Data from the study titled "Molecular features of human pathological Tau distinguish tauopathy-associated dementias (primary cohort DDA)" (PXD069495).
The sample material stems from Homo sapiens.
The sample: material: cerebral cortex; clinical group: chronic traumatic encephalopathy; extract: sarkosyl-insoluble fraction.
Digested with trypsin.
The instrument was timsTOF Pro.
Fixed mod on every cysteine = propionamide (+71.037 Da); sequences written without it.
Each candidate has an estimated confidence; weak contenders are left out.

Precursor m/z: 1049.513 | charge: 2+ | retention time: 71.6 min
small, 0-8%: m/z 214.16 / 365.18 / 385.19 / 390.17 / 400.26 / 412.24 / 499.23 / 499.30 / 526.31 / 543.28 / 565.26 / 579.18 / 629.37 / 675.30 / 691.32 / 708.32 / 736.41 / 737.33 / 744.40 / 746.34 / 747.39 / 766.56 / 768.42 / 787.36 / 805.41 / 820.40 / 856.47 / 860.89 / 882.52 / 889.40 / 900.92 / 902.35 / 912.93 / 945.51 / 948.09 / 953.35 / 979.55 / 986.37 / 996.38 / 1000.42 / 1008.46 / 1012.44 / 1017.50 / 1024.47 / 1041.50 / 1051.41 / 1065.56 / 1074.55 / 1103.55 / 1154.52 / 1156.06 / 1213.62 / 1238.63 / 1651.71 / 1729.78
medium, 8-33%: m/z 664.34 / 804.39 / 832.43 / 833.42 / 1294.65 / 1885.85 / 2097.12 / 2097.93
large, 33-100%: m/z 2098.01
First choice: LVSQDNFGYELPAVEAAM(+15.99)K, confident, 99%
Modifications: oxidation on M18; Molecular formula: C93H144N22O31S; Matched intensity: 49%; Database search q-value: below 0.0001; Protein match: Spectrin beta chain, non-erythrocytic 4 (SPTBN4, Q9H254); Species: Homo sapiens; Residues the ladder does not order: L1-V2, S3-D5, N6-F7, G8-Y9, P12-A13, E15-A16, A17-K19
Peak identities: 365.18 = y3, 543.28 = b5, 565.26 = y5, 664.34 = y6, 768.42 = y8-CH4SO, 787.36 = b7-NH3, 804.39 = b7, 832.43 = y8, 945.51 = y9, 1024.47 = b9, 1074.55 = y10, 1294.65 = y12, 1885.85 = y17, 2098.01 = precursor